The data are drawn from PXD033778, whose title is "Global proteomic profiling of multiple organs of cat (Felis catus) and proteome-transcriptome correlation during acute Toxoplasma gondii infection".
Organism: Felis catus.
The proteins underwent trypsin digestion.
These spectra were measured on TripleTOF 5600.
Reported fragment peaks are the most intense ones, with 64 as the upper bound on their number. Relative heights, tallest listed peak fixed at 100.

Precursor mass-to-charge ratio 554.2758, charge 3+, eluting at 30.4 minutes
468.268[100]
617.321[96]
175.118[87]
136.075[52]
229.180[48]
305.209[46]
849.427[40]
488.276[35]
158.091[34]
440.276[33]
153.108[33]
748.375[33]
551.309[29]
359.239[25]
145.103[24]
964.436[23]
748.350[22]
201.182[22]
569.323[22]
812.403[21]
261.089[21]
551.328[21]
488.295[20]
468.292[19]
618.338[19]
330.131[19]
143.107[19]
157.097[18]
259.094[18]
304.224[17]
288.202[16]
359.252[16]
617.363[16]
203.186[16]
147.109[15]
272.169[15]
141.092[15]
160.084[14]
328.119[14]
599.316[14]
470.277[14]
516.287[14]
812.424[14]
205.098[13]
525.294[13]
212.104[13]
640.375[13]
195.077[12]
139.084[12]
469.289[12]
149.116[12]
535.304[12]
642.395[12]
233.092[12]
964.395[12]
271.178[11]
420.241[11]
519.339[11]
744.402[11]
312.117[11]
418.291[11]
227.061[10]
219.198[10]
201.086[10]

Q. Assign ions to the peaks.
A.
m/z 175.118: y1 +R
m/z 288.202: y2 +L
m/z 359.239: y3 +A
m/z 488.276: y4 +E
m/z 617.321: y5 +E
m/z 748.375: y6 +M
m/z 849.427: y7 +T
m/z 964.436: y8 +D
m/z 468.268: b1 +[iTRAQ8plex]-Y
m/z 569.323: b2 +T
m/z 812.403: b4 +QD
m/z 158.091: y1-NH3
m/z 271.178: y2-NH3
m/z 470.277: y4-H2O
m/z 599.316: y5-H2O
m/z 551.309: b2-H2O
m/z 440.276: a1
m/z 201.086: internal EA
m/z 205.098: internal TM-CO
m/z 233.092: internal TM
m/z 259.094: internal EE
m/z 261.089: internal ME
m/z 312.117: internal EEA-H2O
m/z 330.131: internal EEA
m/z 136.075: Y immonium
m/z 305.209: cleaved tag

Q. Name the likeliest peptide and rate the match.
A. [iTRAQ8plex]-YTQDTMEEALR
Probability: 0.99
Other possibilities: none close

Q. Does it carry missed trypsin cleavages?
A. Zero.

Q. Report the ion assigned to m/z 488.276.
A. Ion y4 is the peak at m/z 488.276: the last 4 residues (EALR), charge 1+.